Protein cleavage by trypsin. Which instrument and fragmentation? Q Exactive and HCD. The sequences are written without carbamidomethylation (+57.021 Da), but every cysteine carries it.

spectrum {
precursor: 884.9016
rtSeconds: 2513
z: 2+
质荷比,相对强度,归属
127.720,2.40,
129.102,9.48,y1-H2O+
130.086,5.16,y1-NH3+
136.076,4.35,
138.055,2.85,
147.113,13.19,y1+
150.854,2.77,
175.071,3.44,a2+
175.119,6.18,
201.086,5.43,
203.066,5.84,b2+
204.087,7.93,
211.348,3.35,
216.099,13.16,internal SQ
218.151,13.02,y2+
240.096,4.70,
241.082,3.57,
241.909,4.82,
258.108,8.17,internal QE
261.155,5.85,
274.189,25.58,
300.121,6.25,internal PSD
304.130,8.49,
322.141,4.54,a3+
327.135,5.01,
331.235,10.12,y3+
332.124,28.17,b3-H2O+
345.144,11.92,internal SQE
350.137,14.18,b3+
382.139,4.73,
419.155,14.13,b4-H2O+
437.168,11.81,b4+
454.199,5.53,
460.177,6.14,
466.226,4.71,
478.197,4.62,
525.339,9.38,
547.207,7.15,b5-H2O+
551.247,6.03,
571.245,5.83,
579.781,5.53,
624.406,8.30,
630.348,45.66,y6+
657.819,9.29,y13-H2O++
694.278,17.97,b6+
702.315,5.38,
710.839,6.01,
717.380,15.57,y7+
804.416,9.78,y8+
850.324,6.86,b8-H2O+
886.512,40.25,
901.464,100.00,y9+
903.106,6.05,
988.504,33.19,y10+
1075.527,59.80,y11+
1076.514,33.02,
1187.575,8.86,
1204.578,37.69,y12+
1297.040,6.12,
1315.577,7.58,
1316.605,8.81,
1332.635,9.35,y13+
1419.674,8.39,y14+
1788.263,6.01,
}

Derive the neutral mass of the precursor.
First m/z − 1.00728, then × 2: 1767.789 Da.

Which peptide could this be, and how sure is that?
{"DSFSQESSPSSPSDLAK": "very high, 99%"}

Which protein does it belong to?
Protein piccolo (Pclo, Q9QYX7), residues 1331 to 1347.

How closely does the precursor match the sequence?
Theoretical m/z = 884.8972, thus error = +4.9 ppm.